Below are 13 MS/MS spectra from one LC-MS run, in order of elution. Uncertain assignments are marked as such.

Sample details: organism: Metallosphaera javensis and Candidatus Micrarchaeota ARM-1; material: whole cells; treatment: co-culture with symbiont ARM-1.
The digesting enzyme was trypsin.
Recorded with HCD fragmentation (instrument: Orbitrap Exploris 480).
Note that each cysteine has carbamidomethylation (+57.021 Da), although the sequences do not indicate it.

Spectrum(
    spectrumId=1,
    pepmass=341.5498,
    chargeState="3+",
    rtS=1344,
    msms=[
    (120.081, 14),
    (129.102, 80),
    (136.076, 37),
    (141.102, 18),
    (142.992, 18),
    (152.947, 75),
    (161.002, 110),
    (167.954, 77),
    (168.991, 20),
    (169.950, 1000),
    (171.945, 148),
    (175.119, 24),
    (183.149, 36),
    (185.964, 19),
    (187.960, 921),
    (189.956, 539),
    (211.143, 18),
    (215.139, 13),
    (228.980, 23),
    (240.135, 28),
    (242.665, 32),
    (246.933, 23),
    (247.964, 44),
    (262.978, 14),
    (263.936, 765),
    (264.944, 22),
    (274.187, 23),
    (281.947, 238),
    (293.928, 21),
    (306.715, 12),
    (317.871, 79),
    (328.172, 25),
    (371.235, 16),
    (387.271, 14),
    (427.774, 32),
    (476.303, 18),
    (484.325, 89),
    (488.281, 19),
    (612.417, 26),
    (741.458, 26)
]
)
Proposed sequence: APLEKPIVR, probability 90%
Mods: none; Cleavages seen: 8 of 8; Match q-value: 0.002
Explained peaks: a2 (141.102), y1 (175.119), y4^2 (242.665), y2 (274.187), y5^2 (306.715), y8^3 (317.871), y6^2 (371.235), y3 (387.271), y7^2 (427.774), y8^2 (476.303), y4 (484.325), y5 (612.417), y6 (741.458)

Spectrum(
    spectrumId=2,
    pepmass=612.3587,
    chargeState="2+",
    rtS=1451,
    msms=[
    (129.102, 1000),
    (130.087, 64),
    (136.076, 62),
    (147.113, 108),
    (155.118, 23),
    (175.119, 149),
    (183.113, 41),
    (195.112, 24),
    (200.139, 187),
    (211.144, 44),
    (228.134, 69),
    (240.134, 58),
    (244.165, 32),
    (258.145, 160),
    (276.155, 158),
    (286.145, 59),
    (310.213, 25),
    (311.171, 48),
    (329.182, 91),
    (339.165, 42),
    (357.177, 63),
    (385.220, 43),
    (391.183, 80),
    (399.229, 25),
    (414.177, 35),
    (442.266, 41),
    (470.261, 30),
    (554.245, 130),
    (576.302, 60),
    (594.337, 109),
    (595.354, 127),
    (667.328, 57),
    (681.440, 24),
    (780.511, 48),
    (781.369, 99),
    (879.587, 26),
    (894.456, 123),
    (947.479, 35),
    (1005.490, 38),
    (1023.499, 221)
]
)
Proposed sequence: GSAEVVLRPAPK, probability 85% / another sequence or form, probability 15%
Mods: none; Cleavages seen: 4 of 11; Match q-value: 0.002
Explained peaks: y1-H2O (129.102), y1-NH3 (130.087), y1 (147.113), y2 (244.165), y6 (681.440), y7 (780.511)

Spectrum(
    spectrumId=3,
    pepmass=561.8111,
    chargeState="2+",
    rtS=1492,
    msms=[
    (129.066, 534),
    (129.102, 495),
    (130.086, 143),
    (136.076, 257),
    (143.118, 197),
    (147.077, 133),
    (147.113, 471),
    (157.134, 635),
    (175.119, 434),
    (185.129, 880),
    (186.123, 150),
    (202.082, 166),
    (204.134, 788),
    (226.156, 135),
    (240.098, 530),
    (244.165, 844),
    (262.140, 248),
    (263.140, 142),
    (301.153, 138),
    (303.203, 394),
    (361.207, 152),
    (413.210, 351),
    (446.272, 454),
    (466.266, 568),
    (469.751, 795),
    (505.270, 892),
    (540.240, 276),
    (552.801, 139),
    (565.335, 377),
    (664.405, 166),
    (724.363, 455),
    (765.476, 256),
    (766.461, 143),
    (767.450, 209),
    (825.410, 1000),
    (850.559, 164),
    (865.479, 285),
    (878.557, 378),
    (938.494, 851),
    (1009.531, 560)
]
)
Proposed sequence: IALTYDK[+14.0157]ER, probability 60% / IALTYDKE[+14.0157]R, probability 30%
These differ only in where the modification sits.
Explained peaks (first sequence): imm(Y) (136.076), a2 (157.134), y1 (175.119), b2 (185.129), y6^2 (413.210), y3 (446.272), y7^2 (469.751), y8^2 (505.270), prec-H2O^2 (552.801), y5 (724.363), y6 (825.410), y7 (938.494), y8 (1009.531)

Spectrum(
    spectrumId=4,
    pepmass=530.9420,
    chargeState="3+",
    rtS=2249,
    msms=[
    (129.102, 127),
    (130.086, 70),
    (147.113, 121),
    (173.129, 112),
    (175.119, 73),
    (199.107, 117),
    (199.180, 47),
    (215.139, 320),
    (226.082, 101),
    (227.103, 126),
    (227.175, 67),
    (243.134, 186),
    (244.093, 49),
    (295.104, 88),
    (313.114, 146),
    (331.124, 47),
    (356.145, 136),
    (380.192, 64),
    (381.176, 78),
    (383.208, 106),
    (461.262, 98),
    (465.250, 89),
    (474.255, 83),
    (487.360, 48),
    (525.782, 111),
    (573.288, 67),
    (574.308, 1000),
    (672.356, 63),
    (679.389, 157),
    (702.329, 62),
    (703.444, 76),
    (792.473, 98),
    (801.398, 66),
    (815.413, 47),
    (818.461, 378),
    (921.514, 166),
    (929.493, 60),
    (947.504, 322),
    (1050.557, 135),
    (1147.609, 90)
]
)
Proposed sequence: no peptide assigned

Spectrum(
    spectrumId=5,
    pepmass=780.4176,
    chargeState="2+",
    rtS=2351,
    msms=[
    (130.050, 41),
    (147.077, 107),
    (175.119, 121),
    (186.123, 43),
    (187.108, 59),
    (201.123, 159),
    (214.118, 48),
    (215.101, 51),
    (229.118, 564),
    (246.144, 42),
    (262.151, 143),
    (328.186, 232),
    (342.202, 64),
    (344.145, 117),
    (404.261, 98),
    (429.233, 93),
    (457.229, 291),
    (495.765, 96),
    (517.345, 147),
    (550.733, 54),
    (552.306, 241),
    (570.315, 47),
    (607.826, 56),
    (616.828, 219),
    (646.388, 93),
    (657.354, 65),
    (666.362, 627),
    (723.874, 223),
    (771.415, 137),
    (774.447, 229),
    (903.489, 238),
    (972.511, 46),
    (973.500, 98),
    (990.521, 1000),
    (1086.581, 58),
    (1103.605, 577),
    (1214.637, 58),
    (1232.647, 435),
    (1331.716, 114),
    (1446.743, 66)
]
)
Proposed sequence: unidentified

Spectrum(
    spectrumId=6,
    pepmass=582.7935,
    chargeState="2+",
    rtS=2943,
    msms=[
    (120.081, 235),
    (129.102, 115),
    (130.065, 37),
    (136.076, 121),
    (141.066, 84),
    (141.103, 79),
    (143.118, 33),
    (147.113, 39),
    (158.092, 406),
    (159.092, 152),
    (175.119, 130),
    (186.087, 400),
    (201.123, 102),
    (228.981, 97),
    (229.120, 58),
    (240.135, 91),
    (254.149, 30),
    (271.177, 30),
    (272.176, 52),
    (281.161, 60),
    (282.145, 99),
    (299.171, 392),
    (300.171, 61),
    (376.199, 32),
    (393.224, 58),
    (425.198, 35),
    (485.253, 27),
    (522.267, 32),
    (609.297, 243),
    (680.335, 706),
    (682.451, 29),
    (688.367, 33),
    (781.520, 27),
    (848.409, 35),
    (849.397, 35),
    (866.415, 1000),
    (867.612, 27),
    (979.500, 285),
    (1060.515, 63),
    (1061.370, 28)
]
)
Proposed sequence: unassigned

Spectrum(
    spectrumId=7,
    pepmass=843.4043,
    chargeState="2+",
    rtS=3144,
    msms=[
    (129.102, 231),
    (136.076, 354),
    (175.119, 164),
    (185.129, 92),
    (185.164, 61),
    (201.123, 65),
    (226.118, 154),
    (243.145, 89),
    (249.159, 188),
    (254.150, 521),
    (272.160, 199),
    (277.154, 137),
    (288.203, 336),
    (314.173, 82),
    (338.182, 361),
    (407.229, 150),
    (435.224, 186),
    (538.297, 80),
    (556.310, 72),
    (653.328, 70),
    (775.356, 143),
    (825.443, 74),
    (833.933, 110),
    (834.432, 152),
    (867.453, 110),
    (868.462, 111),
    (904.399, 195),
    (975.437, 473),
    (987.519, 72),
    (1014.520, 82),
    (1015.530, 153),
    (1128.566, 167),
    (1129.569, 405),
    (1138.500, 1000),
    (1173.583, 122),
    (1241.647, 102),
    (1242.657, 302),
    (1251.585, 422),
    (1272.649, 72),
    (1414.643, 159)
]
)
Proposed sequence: unassigned

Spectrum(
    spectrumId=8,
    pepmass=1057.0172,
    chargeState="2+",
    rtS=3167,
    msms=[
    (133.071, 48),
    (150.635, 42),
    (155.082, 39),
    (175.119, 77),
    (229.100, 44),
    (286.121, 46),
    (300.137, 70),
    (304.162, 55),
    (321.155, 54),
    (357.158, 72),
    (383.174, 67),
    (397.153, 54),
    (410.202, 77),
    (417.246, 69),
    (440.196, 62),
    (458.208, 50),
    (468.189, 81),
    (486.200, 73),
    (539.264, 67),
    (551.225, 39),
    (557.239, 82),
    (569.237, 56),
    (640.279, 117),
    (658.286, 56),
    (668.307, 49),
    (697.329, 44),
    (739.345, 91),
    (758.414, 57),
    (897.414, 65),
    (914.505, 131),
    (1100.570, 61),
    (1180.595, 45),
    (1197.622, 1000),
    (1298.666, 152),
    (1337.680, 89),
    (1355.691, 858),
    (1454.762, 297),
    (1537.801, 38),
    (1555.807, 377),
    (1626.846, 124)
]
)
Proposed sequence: AEGPMATVGTPGEGVQNVIER isolated at M+1, probability 90%
Mods: none; Cleavages seen: 12 of 20; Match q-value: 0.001
Explained peaks: int GP (155.082), y1 (175.119), int PM (229.100), int GPM (286.121), int PMA (300.137), y2 (304.162), int GPMA (357.158), y3 (417.246), a5 (458.208), b5-H2O (468.189), b5 (486.200), b6 (557.239), b7-H2O (640.279), b7 (658.286), b8-H2O (739.345), y6 (758.414), b10-H2O (897.414), y8 (914.505), y10 (1100.570), y11-NH3 (1180.595), y11 (1197.622), y12 (1298.666), y13-H2O (1337.680), y13 (1355.691), y14 (1454.762), y15-H2O (1537.801), y15 (1555.807), y16 (1626.846)

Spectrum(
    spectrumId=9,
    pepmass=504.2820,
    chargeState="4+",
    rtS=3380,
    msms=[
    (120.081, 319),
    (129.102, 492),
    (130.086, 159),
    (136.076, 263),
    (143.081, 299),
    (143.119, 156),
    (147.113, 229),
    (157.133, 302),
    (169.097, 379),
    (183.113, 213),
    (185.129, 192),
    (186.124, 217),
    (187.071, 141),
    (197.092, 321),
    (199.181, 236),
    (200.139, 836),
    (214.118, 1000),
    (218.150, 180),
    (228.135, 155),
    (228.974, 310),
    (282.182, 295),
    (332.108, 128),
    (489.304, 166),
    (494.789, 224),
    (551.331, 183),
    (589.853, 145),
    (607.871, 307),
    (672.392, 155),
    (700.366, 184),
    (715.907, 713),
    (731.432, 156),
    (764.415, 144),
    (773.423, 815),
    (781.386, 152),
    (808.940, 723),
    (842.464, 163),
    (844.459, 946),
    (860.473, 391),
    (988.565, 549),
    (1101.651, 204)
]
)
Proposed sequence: VNIAADSELIKEIEK[+14.0157]EAK, probability 65% / VNIAADSELIKEIEKE[+14.0157]AK, probability 20%
These differ only in where the modification sits.
Explained peaks (first sequence): y1-H2O (129.102), y1-NH3 (130.086), int AA (143.081), y1 (147.113), int IA-CO (157.133), int IA (185.129), a2 (186.124), int AD (187.071), b2-NH3 (197.092), y2-H2O (200.139), b2 (214.118), y2 (218.150), int NI (228.135), int DSE (332.108), y4 (489.304), y8^2 (494.789), y9^2 (551.331), y10^2 (607.871), y11^2 (672.392), y12^2 (715.907), y6 (731.432), y13-H2O^2 (764.415), y13^2 (773.423), y14^2 (808.940), y7-H2O (842.464), y15^2 (844.459), y7 (860.473), y8 (988.565), y9 (1101.651)

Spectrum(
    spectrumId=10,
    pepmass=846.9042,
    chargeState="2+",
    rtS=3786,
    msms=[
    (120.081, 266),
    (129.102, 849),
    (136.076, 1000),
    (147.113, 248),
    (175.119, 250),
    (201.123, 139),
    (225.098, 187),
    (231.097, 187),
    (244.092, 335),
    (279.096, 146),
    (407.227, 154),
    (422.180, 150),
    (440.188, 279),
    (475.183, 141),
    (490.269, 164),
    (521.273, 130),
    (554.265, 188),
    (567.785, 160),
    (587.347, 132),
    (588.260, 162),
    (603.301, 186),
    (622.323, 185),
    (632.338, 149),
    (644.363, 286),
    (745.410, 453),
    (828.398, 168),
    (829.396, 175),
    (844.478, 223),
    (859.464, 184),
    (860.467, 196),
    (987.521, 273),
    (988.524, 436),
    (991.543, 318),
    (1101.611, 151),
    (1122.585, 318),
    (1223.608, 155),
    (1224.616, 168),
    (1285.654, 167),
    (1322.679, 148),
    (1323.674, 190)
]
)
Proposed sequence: GDAYYMFVTGPEITK isolated at M+1, probability 99%
Mods: none; Cleavages seen: 9 of 14; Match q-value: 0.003
Explained peaks: imm(F) (120.081), y1-H2O (129.102), imm(Y) (136.076), y1 (147.113), b3 (244.092), y5 (587.347), y6 (644.363), y7 (745.410), y8 (844.478), y9 (991.543), y10 (1122.585), y11 (1285.654)

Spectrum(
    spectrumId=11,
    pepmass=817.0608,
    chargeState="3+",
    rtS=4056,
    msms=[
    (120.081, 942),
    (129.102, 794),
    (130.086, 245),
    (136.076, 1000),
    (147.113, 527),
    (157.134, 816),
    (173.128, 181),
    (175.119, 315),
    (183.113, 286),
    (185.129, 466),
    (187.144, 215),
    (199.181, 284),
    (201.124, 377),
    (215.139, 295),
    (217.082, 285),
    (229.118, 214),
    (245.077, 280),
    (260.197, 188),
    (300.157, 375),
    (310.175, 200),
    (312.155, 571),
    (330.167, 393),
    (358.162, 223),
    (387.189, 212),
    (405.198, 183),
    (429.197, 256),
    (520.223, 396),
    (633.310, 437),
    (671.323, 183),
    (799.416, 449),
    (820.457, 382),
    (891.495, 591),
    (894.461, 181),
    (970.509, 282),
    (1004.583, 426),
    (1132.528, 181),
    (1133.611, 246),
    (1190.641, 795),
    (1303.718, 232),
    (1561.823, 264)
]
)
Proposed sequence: ALDEIDGYKDLEDSDTLLMYK isolated at M+2, probability 90%
Mods: none; Cleavages seen: 6 of 20; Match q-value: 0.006
Explained peaks: y1-H2O (129.102), y1-NH3 (130.086), imm(Y) (136.076), y1 (147.113), a2 (157.134), b2 (185.129), b3 (300.157), y2 (310.175), int DTL-H2O (312.155), int DTL (330.167), int LDE (358.162), b4 (429.197), y8 (970.509)

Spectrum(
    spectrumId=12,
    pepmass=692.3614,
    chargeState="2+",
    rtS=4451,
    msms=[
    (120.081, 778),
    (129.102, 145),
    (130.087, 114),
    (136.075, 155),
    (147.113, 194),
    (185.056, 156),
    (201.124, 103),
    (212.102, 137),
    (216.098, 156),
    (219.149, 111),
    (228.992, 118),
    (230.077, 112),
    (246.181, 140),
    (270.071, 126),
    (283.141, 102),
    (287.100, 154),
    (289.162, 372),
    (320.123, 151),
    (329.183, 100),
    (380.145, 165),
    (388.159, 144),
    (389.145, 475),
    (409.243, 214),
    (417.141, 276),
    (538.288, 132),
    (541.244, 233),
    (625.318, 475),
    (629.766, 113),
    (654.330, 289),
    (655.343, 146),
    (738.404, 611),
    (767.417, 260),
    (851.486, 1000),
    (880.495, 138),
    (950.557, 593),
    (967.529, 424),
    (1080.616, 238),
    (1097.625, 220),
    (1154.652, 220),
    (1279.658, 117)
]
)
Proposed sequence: NN[+0.9840]GFVLLSEYVK, probability 98%
Mods: deamidation on N2; Cleavages seen: 10 of 11; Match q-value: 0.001
Explained peaks: imm(F) (120.081), y1-H2O (129.102), y1-NH3 (130.087), imm(Y) (136.075), y1 (147.113), int LS (201.124), b2 (230.077), y2 (246.181), b3-NH3 (270.071), b3 (287.100), int N[+0.9840]GF (320.123), int SEY (380.145), y3 (409.243), b4-NH3 (417.141), y4 (538.288), y5 (625.318), y6 (738.404), y7 (851.486), y8 (950.557), y9 (1097.625), y10 (1154.652)

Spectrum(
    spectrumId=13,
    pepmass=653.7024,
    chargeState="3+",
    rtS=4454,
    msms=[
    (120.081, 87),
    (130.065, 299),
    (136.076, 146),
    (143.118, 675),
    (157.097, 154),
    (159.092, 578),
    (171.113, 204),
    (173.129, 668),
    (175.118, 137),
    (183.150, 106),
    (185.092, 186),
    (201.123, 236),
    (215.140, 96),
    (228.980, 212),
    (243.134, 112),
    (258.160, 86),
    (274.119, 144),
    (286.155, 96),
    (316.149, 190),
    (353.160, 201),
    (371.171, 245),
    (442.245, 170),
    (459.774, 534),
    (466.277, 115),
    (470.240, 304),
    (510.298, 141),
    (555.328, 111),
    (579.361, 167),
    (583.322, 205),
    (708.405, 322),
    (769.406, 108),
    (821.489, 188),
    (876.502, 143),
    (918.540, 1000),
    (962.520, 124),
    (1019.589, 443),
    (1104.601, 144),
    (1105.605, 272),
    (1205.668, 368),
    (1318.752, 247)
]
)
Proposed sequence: AVPSWVLWTPLEIYKR isolated at M+1, probability 99%
Mods: none; Cleavages seen: 10 of 15; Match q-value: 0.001
Explained peaks: imm(Y) (136.076), a2 (143.118), int PS-CO (157.097), imm(W) (159.092), b2 (171.113), y1 (175.118), int PS (185.092), int LE-CO (215.140), int LE (243.134), int WV-CO (258.160), int SW (274.119), int WV (286.155), int PSW-H2O (353.160), int PSW (371.171), y7^2 (459.774), y3 (466.277), int VPSW (470.240), y8^2 (510.298), y4 (579.361), int PSWVL (583.322), y5 (708.405), int PSWVLW (769.406), y6 (821.489), y7 (918.540), y8 (1019.589), y9 (1205.668), y10 (1318.752)